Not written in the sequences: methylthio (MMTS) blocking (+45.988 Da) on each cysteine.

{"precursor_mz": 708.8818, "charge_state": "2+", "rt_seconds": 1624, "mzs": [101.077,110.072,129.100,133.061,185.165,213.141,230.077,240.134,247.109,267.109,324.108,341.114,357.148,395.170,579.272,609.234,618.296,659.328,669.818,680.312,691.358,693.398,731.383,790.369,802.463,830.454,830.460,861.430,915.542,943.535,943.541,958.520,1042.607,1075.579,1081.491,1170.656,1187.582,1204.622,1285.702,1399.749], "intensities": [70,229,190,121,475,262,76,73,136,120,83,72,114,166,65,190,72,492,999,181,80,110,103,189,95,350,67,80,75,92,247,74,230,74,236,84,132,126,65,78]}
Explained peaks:
133.061,y1
247.109,y2
861.430,y7
1075.579,y9
1204.622,y10
693.398,b6
830.454,b7
943.535,b8
1042.607,b9
1170.656,b10
230.077,y2-NH3
1187.582,y10-NH3
185.165,a2
802.463,a7
915.542,a8
110.072,imm H
ID: IVETLHHLVQNN (confidence 99%)
Elemental formula: C62H101N19O19
Precursor mass error: -2.2 ppm
Explained intensity: 37%
Backbone bonds with an ion: 9 of 11
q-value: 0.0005
Measured neutral mass: 1415.749 Da
Cleavage: one end was not made by the enzyme
Order taken from the database: I1-V2, T4-L5

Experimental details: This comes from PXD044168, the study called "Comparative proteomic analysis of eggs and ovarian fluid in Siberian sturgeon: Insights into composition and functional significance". The sample comes from Acipenser baerii. enzyme=trypsin. Tandem mass spectra were obtained on Orbitrap Exploris 480.